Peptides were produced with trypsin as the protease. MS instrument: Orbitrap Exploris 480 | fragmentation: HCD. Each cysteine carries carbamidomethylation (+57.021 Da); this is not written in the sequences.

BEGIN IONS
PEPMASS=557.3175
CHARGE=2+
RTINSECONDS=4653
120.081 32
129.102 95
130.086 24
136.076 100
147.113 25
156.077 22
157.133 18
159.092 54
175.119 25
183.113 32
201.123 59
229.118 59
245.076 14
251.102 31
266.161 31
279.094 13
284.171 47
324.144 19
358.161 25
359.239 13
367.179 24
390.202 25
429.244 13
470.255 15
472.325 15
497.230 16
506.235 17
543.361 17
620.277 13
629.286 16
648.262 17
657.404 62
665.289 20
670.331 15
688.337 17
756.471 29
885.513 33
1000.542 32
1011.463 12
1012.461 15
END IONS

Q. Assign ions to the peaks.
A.
175.119,y1
359.239,y3
472.325,y4
543.361,y5
657.404,y6
756.471,y7
885.513,y8
1000.542,y9
229.118,b2
358.161,b3
201.123,a2

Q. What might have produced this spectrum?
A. LDEVNALLAR (99%)